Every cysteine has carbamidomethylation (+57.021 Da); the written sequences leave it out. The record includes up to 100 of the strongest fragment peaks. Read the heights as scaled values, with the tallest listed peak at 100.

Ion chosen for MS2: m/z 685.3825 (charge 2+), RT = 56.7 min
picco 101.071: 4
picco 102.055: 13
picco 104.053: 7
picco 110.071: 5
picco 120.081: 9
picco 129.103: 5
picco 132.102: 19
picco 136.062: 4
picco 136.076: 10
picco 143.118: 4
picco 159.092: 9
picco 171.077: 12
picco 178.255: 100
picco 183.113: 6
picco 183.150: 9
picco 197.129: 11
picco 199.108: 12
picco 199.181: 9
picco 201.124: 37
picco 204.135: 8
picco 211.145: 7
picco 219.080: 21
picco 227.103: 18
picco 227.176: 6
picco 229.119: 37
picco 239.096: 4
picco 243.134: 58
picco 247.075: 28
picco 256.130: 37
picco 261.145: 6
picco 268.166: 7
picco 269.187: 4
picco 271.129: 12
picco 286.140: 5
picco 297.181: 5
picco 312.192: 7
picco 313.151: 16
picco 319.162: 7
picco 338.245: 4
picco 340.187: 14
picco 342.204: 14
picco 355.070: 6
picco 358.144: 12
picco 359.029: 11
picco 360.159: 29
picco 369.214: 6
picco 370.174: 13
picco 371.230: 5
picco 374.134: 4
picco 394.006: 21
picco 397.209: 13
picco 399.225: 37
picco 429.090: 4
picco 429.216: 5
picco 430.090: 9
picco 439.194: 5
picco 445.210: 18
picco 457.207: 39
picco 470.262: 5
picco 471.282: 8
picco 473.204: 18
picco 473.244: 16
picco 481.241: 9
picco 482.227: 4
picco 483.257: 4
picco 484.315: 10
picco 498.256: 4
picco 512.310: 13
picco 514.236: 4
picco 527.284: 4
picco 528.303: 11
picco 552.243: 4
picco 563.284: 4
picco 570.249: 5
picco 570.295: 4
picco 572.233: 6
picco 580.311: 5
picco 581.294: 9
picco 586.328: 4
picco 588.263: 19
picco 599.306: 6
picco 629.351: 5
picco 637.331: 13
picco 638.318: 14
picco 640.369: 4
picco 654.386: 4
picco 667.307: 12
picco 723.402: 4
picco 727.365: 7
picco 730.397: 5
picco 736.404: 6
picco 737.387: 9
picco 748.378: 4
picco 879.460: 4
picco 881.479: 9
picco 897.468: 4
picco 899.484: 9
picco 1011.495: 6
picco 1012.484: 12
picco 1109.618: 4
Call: DLLGIQTTGPLEL
Confidence: 99%
Calculated mass: 1368.7500 Da; Mass error: +0.3 ppm; Bonds covered: 10 of 12; Source protein: Acyl-CoA dehydrogenase family member 10 (ACAD10, Q6JQN1); Organism: Homo sapiens; Cleavage: one end was not made by the enzyme
Assignments:
y(1) 132.102
y(2) 261.145
y(4) 471.282
y(5) 528.303
y(6) 629.351
y(7) 730.397
b(2) 229.119
b(3) 342.204
b(4) 399.225
b(5) 512.310
b(6) 640.369
b(9) 899.484
b(11) 1109.618
y(2)-H2O 243.134
b(7)-H2O 723.402
b(9)-H2O 881.479
a(2) 201.124
a(4) 371.230
a(5) 484.315
internal-TGP 256.130
internal-GPL 268.166
internal-PLE 340.187
internal-TGPL 369.214
internal-GPLE 397.209
imm Q 101.071
imm E 102.055

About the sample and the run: The sample was obtained from Homo sapiens. The digesting enzyme was trypsin. For these measurements the instrument was Orbitrap Fusion Lumos and fragmentation was done by HCD.